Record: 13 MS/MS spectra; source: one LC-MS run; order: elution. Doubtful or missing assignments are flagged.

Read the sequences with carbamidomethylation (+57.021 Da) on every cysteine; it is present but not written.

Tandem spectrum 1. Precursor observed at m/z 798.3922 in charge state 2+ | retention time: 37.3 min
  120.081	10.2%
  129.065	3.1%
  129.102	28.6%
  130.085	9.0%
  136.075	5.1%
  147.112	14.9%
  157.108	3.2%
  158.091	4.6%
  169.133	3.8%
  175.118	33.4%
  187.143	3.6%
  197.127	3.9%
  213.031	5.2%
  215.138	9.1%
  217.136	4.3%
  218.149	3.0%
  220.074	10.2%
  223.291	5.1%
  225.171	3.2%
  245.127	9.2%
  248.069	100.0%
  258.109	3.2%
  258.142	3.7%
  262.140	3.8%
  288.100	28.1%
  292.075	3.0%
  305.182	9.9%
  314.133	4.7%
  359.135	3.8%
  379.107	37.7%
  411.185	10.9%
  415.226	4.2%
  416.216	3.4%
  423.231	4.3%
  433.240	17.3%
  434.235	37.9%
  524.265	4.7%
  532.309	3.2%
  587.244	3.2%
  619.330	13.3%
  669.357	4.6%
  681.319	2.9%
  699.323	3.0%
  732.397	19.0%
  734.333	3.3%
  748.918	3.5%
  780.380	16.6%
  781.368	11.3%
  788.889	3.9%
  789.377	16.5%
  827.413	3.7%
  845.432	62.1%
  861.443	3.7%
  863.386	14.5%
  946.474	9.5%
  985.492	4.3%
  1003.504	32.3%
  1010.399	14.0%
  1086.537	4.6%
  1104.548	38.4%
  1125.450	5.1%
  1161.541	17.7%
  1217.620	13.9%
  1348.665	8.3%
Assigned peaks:
m/z 175.118: y1
m/z 434.235: y4
m/z 734.333: y7
m/z 863.386: y8
m/z 732.397: b6
m/z 861.443: b7
m/z 1161.541: b10
m/z 157.108: y1-H2O
m/z 158.091: y1-NH3
m/z 245.127: y2-NH3
m/z 788.889: parent-H2O++
m/z 789.377: parent-NH3++
m/z 120.081: F immonium
Call: RITVFDENADTASR as its M+1 isotope
Probability: 65%
Alternatives: none

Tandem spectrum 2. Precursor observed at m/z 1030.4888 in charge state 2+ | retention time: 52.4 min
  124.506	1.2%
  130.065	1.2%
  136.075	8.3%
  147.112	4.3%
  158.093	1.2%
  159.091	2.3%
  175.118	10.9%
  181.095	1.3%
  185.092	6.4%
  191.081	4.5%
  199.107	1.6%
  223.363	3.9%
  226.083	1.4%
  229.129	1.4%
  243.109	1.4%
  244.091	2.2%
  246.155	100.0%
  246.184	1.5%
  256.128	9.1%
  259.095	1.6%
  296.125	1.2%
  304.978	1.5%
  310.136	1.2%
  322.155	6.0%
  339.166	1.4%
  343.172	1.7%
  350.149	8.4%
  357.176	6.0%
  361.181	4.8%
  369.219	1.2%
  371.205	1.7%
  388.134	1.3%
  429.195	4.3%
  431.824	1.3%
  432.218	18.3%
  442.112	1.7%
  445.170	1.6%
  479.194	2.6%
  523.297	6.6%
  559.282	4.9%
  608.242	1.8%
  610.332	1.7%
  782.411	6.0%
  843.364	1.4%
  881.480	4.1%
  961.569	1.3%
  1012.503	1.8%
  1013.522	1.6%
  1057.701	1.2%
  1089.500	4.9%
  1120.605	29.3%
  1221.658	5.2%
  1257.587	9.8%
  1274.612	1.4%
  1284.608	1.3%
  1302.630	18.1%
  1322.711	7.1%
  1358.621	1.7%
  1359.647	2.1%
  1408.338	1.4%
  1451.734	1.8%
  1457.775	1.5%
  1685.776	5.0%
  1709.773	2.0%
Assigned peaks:
m/z 175.118: y1
m/z 369.219: y3
m/z 523.297: y5
m/z 610.332: y6
m/z 782.411: y8
m/z 881.480: y9
m/z 1120.605: y12
m/z 1221.658: y13
m/z 1322.711: y14
m/z 1451.734: y15
m/z 350.149: b2
m/z 479.194: b3
m/z 608.242: b4
m/z 158.093: y1-NH3
m/z 322.155: a2
m/z 339.166: int(SPGP)
m/z 357.176: int(ATSP)
m/z 388.134: int(EEE)
m/z 429.195: int(ETTP)
m/z 445.170: int(WEE)
m/z 136.075: Y immonium
m/z 159.091: W immonium
Call: YWEEETTPAAVATSPGPPR as its M+1 isotope
Probability: 99%
Alternatives: none
Share of listed intensity explained: 33%; Cleavages seen: 12 of 18

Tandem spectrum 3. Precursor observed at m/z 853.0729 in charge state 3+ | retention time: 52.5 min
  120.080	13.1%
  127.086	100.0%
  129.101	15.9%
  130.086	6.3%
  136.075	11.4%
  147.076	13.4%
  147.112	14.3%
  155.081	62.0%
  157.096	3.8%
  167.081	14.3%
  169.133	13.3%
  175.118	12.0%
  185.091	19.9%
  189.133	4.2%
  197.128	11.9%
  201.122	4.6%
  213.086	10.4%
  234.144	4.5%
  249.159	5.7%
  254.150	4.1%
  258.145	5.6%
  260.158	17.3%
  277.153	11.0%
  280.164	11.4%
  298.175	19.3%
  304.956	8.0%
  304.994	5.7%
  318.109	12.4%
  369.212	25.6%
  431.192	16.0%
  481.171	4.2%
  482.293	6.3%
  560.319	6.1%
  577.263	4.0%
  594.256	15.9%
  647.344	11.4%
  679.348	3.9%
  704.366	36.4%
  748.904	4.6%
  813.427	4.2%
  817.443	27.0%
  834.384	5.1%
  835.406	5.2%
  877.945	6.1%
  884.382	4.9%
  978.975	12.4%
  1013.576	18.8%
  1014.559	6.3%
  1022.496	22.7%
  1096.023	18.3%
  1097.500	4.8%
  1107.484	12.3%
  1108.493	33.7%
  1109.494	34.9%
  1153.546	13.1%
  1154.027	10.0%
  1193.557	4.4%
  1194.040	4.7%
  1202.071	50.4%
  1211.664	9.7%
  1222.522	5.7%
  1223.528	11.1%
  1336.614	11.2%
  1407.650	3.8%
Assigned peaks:
m/z 189.133: y1
m/z 560.319: y6
m/z 647.344: y7
m/z 704.366: y8
m/z 817.443: y9
m/z 1013.576: y11
m/z 1211.664: y13
m/z 748.904: y15++
m/z 813.427: y16++
m/z 877.945: y17++
m/z 978.975: y19++
m/z 1022.496: y20++
m/z 1096.023: y21++
m/z 1153.546: y22++
m/z 1202.071: y23++
m/z 155.081: b2
m/z 1193.557: y23-NH3++
m/z 127.086: a2
m/z 129.101: int(VG-CO)
m/z 157.096: int(VG)
m/z 169.133: int(PV-CO)
m/z 185.091: int(PD-CO)
m/z 197.128: int(PV)
m/z 213.086: int(PD)
m/z 258.145: int(LGS)
m/z 280.164: int(TPV-H2O)
m/z 298.175: int(TPV)
m/z 120.080: F immonium
Call: GPPDFSSDEEREPTPVLGSGASVGR(+14.02)
Probability: 80%
Alternatives: none

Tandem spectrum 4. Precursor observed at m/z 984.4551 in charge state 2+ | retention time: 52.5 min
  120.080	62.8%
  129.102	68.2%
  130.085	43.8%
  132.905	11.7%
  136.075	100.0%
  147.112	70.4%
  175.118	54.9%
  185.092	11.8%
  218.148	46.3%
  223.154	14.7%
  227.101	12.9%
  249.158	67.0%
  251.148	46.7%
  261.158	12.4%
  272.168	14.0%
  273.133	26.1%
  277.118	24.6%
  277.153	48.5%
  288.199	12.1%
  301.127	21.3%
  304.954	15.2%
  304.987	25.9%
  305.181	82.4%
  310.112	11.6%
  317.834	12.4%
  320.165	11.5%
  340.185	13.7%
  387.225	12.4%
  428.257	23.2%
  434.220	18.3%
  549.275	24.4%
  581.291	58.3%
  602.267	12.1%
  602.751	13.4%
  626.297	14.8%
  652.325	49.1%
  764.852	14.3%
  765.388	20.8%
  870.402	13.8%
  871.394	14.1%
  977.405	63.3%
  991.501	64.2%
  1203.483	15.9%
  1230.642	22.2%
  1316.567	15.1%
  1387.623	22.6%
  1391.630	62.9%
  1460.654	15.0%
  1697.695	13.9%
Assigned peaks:
m/z 147.112: y1
m/z 218.148: y2
m/z 305.181: y3
m/z 434.220: y4
m/z 581.291: y5
m/z 652.325: y6
m/z 991.501: y9
m/z 1391.630: y13
m/z 764.852: y14++
m/z 277.153: b2
m/z 977.405: b8
m/z 1203.483: b10
m/z 1316.567: b11
m/z 1387.623: b12
m/z 129.102: y1-H2O
m/z 130.085: y1-NH3
m/z 602.267: y11-NH3++
m/z 249.158: a2
m/z 227.101: int(PE)
m/z 273.133: int(YH-CO)
m/z 277.118: int(FE)
m/z 301.127: int(YH)
m/z 340.185: int(PEL)
m/z 120.080: F immonium
m/z 136.075: Y immonium
Call: YLYHGNNN(+0.98)PELAFESAK
Probability: 55%
Alternatives: YLYHGN(+0.98)NNPELAFESAK, 30%; YLYHGNN(+0.98)NPELAFESAK, 15%
Positional isomers that this scan does not fully resolve.

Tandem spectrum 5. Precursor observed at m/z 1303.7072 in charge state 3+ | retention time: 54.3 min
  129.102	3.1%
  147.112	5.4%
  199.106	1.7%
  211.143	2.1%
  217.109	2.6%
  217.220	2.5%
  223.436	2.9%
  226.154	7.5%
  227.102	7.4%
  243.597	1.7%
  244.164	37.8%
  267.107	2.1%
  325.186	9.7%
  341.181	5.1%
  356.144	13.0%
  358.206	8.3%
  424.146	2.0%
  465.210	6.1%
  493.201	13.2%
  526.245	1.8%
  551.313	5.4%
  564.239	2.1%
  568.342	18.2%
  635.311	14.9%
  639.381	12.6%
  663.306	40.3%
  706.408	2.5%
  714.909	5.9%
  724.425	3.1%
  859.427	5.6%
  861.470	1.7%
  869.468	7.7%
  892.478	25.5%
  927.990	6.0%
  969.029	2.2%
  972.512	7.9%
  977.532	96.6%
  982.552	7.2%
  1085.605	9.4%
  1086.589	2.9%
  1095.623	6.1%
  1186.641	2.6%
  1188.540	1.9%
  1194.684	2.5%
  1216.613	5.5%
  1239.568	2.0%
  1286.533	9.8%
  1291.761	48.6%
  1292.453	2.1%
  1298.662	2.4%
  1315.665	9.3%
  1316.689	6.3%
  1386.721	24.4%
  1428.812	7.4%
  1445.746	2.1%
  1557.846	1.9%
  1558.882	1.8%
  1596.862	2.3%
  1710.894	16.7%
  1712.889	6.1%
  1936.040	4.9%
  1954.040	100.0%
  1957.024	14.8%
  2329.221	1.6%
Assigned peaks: nothing assigned
Call: no peptide assigned

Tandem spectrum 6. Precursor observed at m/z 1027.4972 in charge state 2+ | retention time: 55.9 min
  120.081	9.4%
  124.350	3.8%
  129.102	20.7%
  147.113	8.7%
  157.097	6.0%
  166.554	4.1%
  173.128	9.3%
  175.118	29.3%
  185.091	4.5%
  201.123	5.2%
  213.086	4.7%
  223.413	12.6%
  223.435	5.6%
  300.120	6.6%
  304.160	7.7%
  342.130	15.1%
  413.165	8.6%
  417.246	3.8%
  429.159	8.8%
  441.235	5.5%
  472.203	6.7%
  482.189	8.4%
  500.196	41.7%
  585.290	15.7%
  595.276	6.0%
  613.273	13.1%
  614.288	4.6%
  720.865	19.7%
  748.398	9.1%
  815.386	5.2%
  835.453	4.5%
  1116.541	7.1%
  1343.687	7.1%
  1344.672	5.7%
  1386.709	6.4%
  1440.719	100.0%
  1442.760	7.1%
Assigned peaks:
m/z 175.118: y1
m/z 304.160: y2
m/z 417.246: y3
m/z 748.398: y6
m/z 1116.541: y10
m/z 1343.687: y13
m/z 1440.719: y14
m/z 720.865: y14++
m/z 185.091: b2
m/z 300.120: b3
m/z 429.159: b4
m/z 500.196: b5
m/z 613.273: b6
m/z 482.189: b5-H2O
m/z 595.276: b6-H2O
m/z 157.097: a2
m/z 472.203: a5
m/z 585.290: a6
m/z 213.086: int(PD)
m/z 342.130: int(PDE)
m/z 413.165: int(PDEA)
Call: SPDEALPGGLGSHSPYALER as its M+1 isotope
Probability: 99%
Alternatives: none
Share of listed intensity explained: 74%; Cleavages seen: 11 of 19

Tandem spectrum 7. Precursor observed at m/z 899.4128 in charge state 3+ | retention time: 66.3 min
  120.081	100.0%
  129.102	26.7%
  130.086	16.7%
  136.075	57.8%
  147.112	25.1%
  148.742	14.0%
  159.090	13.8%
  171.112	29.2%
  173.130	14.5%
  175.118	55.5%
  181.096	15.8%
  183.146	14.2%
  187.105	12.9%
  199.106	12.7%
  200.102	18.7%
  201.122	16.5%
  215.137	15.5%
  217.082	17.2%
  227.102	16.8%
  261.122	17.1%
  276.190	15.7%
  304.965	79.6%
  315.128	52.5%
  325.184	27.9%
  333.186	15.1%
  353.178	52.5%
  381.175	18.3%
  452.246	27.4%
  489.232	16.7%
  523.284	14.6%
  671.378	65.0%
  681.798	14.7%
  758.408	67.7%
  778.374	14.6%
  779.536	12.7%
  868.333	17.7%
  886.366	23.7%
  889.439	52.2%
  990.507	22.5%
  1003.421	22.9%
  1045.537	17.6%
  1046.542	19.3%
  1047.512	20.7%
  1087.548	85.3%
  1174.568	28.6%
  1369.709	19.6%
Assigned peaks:
m/z 175.118: y1
m/z 333.186: y3
m/z 671.378: y6
m/z 758.408: y7
m/z 889.439: y8
m/z 990.507: y9
m/z 1087.548: y10
m/z 1174.568: y11
m/z 381.175: b4
m/z 353.178: a4
m/z 489.232: int(PYID)
m/z 136.075: Y immonium
Call: GPPEGSETM(+15.99)PYIDESPTMSPQLSAR as its M+3 isotope
Probability: 70%
Alternatives: GPPEGSETMP(+15.99)YIDESPTMSPQLSAR as its M+3 isotope, 20%
Positional isomers that this scan does not fully resolve.

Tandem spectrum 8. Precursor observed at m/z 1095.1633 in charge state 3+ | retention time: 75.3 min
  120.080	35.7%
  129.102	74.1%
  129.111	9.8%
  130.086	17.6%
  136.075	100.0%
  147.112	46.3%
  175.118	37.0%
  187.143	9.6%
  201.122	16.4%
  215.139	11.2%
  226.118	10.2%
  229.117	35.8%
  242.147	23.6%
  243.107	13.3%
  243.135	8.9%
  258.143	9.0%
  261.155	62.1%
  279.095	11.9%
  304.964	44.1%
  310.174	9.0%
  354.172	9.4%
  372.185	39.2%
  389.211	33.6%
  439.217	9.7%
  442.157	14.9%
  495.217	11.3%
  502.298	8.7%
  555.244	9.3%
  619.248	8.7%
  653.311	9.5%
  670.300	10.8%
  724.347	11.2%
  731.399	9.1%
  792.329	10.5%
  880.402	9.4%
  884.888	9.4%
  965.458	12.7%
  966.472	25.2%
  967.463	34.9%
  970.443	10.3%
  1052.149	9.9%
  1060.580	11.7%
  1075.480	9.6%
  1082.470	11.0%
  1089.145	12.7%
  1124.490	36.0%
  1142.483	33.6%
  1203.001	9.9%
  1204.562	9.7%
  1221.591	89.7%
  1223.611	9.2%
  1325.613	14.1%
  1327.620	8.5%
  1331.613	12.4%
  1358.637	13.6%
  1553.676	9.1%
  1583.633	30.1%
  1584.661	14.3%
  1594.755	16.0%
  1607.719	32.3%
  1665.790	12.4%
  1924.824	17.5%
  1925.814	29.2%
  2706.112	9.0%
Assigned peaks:
m/z 147.112: y1
m/z 261.155: y2
m/z 389.211: y3
m/z 502.298: y4
m/z 731.399: y6
m/z 1221.591: y10
m/z 1358.637: y11
m/z 1142.483: b10
m/z 1583.633: b13
m/z 792.329: b13++
m/z 1924.824: b16
m/z 1203.001: b20++
m/z 129.102: y1-H2O
m/z 130.086: y1-NH3
m/z 372.185: y3-NH3
m/z 243.135: y4-NH3++
m/z 1204.562: y10-NH3
m/z 880.402: b8-H2O
m/z 1124.490: b10-H2O
m/z 1089.145: parent-NH3+++
m/z 187.143: int(TI-CO)
m/z 201.122: int(VT)
m/z 215.139: int(TI)
m/z 242.147: int(IQ)
m/z 243.107: int(QN)
m/z 279.095: int(DY)
m/z 442.157: int(DYY)
m/z 619.248: int(PMDFQ)
m/z 120.080: F immonium
m/z 129.111: R immonium
m/z 136.075: Y immonium
m/z 1925.814: b16 13C
Call: EPVTRDEAEDYYDVIEHPMDFQTIQNK as its M+1 isotope
Probability: 90%
Alternatives: none
Share of listed intensity explained: 64%; Cleavages seen: 10 of 26

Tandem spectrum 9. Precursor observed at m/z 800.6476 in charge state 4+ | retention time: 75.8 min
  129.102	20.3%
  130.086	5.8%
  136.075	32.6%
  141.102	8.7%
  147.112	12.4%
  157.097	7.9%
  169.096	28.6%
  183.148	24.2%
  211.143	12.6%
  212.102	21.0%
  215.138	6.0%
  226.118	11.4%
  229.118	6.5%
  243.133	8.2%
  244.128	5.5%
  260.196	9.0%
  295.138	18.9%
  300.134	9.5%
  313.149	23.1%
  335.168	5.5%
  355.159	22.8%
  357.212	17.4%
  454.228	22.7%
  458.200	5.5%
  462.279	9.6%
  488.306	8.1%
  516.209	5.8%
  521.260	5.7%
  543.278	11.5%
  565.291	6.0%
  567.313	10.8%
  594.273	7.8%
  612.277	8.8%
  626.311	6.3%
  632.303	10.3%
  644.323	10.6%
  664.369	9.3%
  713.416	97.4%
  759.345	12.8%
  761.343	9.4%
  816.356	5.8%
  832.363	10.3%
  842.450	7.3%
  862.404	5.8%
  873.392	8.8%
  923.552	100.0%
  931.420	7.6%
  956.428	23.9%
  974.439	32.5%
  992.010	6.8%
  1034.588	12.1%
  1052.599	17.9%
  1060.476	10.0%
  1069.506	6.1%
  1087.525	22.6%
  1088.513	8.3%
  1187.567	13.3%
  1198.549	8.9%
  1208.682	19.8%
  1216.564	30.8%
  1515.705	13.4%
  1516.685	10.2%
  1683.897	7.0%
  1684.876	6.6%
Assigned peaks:
m/z 147.112: y1
m/z 260.196: y2
m/z 488.306: y4
m/z 713.416: y6
m/z 357.212: y6++
m/z 923.552: y8
m/z 462.279: y8++
m/z 1052.599: y9
m/z 1208.682: y11
m/z 1683.897: y15
m/z 842.450: y15++
m/z 992.010: y18++
m/z 244.128: b2
m/z 543.278: b5
m/z 644.323: b6
m/z 759.345: b7
m/z 873.392: b9
m/z 974.439: b10
m/z 1087.525: b11
m/z 1216.564: b12
m/z 1515.705: b15
m/z 129.102: y1-H2O
m/z 130.086: y1-NH3
m/z 1034.588: y9-H2O
m/z 226.118: b2-H2O
m/z 355.159: b3-H2O
m/z 626.311: b6-H2O
m/z 956.428: b10-H2O
m/z 1069.506: b11-H2O
m/z 1198.549: b12-H2O
m/z 141.102: int(PA-CO)
m/z 157.097: int(GV)
m/z 169.096: int(PA)
m/z 183.148: int(PL-CO)
m/z 211.143: int(PL)
m/z 212.102: int(PN)
m/z 215.138: int(LT)
m/z 229.118: int(VE)
m/z 243.133: int(LE)
m/z 295.138: int(PNT-H2O)
m/z 300.134: int(PAM)
m/z 313.149: int(PNT)
m/z 454.228: int(PQEV)
m/z 567.313: int(PQEVL)
m/z 612.277: int(PAMPNT)
m/z 632.303: int(PNTYGV)
m/z 664.369: int(PLPQEV)
m/z 136.075: Y immonium
Call: KDEGLTN(+0.98)GGTLEPAMPNTYGVEPLPQEVLK as its M+1 isotope
Probability: 90%
Alternatives: none
Share of listed intensity explained: 87%; Cleavages seen: 16 of 29

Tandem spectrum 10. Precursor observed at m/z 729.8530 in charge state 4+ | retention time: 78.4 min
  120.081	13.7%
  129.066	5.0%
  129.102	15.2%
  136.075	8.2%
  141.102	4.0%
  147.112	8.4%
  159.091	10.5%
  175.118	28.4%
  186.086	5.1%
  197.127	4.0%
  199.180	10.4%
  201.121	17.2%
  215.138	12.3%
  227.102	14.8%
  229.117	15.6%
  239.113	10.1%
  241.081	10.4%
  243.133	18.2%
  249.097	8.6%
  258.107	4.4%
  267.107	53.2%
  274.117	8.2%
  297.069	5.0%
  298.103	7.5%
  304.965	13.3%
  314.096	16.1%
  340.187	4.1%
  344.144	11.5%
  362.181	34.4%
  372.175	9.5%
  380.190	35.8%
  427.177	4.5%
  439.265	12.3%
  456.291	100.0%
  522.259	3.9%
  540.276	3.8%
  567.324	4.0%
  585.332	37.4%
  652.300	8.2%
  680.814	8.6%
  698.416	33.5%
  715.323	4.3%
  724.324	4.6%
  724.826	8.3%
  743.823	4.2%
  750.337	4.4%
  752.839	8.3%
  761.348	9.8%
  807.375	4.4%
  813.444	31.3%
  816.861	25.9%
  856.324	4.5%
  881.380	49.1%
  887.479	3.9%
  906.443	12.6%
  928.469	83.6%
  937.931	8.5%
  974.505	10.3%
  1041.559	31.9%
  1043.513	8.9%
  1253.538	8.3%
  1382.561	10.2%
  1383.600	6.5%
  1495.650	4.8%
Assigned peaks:
m/z 175.118: y1
m/z 456.291: y4
m/z 585.332: y5
m/z 698.416: y6
m/z 813.444: y7
m/z 928.469: y8
m/z 1041.559: y9
m/z 267.107: b2
m/z 380.190: b3
m/z 807.375: b7
m/z 906.443: b8
m/z 1043.513: b9
m/z 522.259: b9++
m/z 652.300: b11++
m/z 680.814: b12++
m/z 724.324: b13++
m/z 752.839: b14++
m/z 816.861: b15++
m/z 881.380: b16++
m/z 937.931: b17++
m/z 439.265: y4-NH3
m/z 567.324: y5-H2O
m/z 249.097: b2-H2O
m/z 362.181: b3-H2O
m/z 715.323: b13-H2O++
m/z 743.823: b14-H2O++
m/z 239.113: a2
m/z 186.086: int(GQ)
m/z 201.121: int(LD-CO)
m/z 215.138: int(EL-CO)
m/z 227.102: int(EP)
m/z 229.117: int(LD)
m/z 243.133: int(EL)
m/z 258.107: int(QE)
m/z 340.187: int(ELP)
m/z 344.144: int(LDD)
m/z 724.826: b13++ 13C
Call: HELPMQAVHMEGSGQELLDDLEPALR as its M+1 isotope
Probability: 99%
Alternatives: none
Share of listed intensity explained: 78%; Cleavages seen: 18 of 25

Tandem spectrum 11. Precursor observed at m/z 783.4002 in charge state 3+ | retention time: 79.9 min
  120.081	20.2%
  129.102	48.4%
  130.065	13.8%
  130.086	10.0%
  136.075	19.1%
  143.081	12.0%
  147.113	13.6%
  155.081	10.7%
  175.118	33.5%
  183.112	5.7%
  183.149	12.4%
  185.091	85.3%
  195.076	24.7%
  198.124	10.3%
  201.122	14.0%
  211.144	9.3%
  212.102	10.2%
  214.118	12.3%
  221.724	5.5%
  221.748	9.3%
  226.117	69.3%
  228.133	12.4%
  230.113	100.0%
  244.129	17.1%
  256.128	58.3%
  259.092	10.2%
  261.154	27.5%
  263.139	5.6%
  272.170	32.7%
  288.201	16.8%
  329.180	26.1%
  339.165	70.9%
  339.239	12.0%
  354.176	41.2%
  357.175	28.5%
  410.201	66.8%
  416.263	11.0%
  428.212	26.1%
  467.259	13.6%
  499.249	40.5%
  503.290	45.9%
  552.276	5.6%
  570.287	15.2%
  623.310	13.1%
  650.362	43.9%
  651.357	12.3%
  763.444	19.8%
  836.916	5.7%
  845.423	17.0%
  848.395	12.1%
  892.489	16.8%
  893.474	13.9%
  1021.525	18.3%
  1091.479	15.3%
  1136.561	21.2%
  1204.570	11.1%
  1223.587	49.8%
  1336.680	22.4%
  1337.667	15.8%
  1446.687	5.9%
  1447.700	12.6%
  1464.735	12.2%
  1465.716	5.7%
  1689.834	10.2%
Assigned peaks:
m/z 147.113: y1
m/z 261.154: y2
m/z 848.395: y7
m/z 1091.479: y9
m/z 1204.570: y10
m/z 1446.687: y12
m/z 230.113: b2
m/z 329.180: b3
m/z 129.102: y1-H2O
m/z 130.086: y1-NH3
m/z 244.129: y2-NH3
m/z 212.102: b2-H2O
m/z 339.165: int(LNE-H2O)
m/z 339.239: int(PLK)
m/z 357.175: int(LNE)
m/z 136.075: Y immonium
m/z 1447.700: y12 13C
Call: TQVYAPLKELLNESEEEINK as its M+1 isotope
Probability: 90%
Alternatives: none
Share of listed intensity explained: 30%; Cleavages seen: 8 of 19

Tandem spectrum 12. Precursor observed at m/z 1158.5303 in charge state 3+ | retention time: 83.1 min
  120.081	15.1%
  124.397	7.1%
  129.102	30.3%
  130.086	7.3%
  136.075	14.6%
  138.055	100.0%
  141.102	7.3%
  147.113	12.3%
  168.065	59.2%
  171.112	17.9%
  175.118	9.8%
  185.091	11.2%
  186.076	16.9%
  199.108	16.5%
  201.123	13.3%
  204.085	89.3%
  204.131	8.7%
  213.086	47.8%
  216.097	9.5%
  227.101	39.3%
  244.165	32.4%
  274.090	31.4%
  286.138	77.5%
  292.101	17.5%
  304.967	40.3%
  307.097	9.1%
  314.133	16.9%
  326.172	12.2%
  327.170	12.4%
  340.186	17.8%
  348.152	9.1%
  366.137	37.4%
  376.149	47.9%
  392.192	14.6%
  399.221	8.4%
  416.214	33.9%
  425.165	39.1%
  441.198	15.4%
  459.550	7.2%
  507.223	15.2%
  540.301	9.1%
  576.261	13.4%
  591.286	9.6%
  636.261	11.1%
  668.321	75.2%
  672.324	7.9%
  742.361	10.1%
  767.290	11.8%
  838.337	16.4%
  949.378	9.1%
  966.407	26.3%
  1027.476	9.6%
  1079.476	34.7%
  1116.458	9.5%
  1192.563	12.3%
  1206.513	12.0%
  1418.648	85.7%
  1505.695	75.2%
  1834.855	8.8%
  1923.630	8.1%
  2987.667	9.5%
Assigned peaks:
m/z 147.113: y1
m/z 204.131: y2
m/z 392.192: y4
m/z 507.223: y5
m/z 636.261: y6
m/z 767.290: y7
m/z 838.337: y8
m/z 966.407: y9
m/z 1079.476: y10
m/z 1192.563: y11
m/z 1418.648: y13
m/z 1505.695: y14
m/z 129.102: y1-H2O
m/z 130.086: y1-NH3
m/z 949.378: y9-NH3
m/z 314.133: int(TPD)
m/z 340.186: int(PEI)
m/z 376.149: int(PDY)
m/z 416.214: int(TVQS)
m/z 576.261: int(PDYIS)
m/z 136.075: Y immonium
Call: M(+15.99)NDDGTVQSSVAVGTPDYISPEILQAMEDGMGK as its M+2 isotope
Probability: 45%
Alternatives: MNDDGTVQSSVAVGTP(+15.99)DYISPEILQAMEDGMGK as its M+2 isotope, 40%
Positional isomers that this scan does not fully resolve.

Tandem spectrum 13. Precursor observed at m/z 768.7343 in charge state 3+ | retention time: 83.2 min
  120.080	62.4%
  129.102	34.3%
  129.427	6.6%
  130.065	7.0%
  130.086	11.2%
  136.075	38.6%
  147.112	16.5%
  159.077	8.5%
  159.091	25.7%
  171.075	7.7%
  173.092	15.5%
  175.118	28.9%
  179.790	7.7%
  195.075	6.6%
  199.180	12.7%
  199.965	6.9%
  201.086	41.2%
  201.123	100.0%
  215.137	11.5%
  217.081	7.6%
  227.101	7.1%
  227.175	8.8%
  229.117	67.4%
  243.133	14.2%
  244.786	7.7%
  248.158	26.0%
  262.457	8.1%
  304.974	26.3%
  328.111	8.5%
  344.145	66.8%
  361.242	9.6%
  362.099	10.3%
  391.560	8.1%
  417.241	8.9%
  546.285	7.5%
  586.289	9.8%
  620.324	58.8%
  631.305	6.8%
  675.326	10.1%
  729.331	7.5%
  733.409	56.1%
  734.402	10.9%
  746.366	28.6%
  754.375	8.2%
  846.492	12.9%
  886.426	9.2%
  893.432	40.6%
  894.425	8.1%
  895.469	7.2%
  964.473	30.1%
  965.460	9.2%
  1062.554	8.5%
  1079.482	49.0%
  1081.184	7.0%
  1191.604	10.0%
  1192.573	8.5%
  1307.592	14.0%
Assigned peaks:
m/z 147.112: y1
m/z 248.158: y2
m/z 361.242: y3
m/z 620.324: y6
m/z 733.409: y7
m/z 846.492: y8
m/z 1062.554: y10
m/z 1191.604: y11
m/z 201.086: b2
m/z 586.289: b6
m/z 886.426: b9
m/z 129.102: y1-H2O
m/z 130.086: y1-NH3
m/z 173.092: a2
Call: AEASNINSVIIETDIIGSDLTK as its M+1 isotope
Probability: 99%
Alternatives: none
Share of listed intensity explained: 28%; Cleavages seen: 11 of 21

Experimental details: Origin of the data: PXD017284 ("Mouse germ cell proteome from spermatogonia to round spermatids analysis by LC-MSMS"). The biological material was derived from Mus musculus. The proteins underwent trypsin digestion. These are HCD spectra acquired on Q Exactive HF.